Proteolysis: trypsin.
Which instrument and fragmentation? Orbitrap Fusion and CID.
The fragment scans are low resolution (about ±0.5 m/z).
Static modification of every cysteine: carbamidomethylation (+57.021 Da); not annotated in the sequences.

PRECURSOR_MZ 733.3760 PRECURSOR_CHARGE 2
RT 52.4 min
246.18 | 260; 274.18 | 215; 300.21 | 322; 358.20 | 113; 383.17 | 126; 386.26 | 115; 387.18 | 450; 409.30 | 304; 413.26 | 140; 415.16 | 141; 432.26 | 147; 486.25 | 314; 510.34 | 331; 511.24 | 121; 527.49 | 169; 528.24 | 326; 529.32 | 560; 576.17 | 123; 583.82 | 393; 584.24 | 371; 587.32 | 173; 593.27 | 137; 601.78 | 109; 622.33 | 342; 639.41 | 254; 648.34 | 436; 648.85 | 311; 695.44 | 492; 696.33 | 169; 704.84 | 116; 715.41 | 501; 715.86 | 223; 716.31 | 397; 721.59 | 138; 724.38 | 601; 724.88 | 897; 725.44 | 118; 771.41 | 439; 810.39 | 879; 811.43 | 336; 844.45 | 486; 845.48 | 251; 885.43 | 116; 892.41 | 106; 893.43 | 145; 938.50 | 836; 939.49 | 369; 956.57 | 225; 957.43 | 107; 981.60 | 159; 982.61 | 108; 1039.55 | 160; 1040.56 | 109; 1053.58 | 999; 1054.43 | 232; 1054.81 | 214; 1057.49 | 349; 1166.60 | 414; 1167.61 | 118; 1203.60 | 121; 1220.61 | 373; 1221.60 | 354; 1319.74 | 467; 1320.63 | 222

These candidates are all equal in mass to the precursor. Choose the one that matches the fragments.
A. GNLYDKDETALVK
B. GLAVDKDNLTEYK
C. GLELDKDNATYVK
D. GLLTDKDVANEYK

Candidate C, GLELDKDNATYVK.

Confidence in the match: secure
Labelled peaks:
1053.58  y9
810.39  y7
938.50  y8
724.38  prec-H2O++
529.32  b10++
695.44  y6
1319.74  b12
771.41  b7
648.34  y11++
1166.60  y10
583.82  y10++
1220.61  b11
939.49  y8 M+1
1221.60  b11 M+1
1057.49  b10
811.43  y7 M+1
510.34  y4
528.24  b5
300.21  b3
409.30  y3
246.18  y2
639.41  b6-NH3 or y11-H2O++
1054.43  y9 M+1
956.57  b9
1320.63  b12 M+1
696.33  y6 M+1
527.49  y9++
1039.55  b10-H2O
413.26  b4
511.24  y4 M+1
1203.60  b11-NH3
1167.61  y10 M+1
704.84  y12++
885.43  b8
386.26  b7++
1040.56  b10-H2O M+1
957.43  b9 M+1